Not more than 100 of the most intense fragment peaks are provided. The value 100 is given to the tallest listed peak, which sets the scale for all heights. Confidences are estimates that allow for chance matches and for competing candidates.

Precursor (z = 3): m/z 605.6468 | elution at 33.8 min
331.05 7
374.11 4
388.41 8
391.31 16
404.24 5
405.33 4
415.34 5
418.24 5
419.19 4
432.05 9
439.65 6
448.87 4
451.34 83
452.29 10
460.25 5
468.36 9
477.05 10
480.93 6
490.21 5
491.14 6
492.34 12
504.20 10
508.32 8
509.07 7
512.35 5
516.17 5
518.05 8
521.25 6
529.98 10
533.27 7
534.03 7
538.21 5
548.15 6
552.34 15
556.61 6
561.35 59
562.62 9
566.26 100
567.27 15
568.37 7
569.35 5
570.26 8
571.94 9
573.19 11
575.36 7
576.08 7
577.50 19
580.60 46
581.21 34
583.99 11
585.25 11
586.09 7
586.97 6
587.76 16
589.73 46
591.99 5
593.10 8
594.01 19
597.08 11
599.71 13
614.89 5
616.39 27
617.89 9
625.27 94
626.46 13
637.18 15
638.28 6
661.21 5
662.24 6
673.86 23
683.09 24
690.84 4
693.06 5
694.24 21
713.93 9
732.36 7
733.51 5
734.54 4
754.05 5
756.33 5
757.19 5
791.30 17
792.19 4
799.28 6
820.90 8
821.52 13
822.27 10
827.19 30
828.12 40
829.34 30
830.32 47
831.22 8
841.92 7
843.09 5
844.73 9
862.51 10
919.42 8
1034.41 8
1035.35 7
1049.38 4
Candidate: (+304.21)-DLEEAGDSGADK(+304.21) 0.99
Modifications: a TMTpro tag on the N-terminus and a TMTpro tag on K12
Formula: C63[13C]14H125N15[15N]4O30
Calculated mass: 1813.9191 Da
Mass error: -0.3 ppm
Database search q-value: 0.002
Protein match: Golgi-specific brefeldin A-resistance guanine nucleotide exchange factor 1 (Gbf1, Q6DFZ1)
Residues: 663-674
Species: Mus musculus
Measured neutral mass: 1813.919 Da
Order not fixed by the main ion series: D1-L2
Explained peaks: 391.31 is y5(2+); 451.34 is y1; 452.29 is y1 13C; 477.05 is y7(2+); 518.05 is b7(2+); 533.27 is b2; 552.34 is b8-H2O(2+); 561.35 is b8(2+); 566.26 is y2; 567.27 is y2 13C; 577.50 is y9(2+); 580.60 is b9-H2O(2+); 589.73 is b9(2+); 599.71 is parent-H2O(3+); 616.39 is b10-H2O(2+); 625.27 is b10(2+); 637.18 is y3; 638.28 is y3 13C; 662.24 is b3; 673.86 is b11-H2O(2+); 683.09 is b11(2+); 694.24 is y4; 791.30 is b4; 792.19 is b4 13C; 862.51 is b5; 919.42 is b6; 1034.41 is b7

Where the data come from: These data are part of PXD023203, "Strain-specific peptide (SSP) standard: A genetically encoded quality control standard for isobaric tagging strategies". Organism: Mus musculus. Experimental condition: material: liver; mixed channels: liver from 8 mouse strains (129S1/SvImJ, A/J, C57BL/6J, CAST/EiJ, NOD/ShiLtJ, NZO/HlLtJ, PWK/PhJ, WSB/EiJ). Proteins were cut into peptides with trypsin. Recorded with CID fragmentation (instrument: Orbitrap Eclipse). The fragment scans are low resolution (about ±0.5 m/z).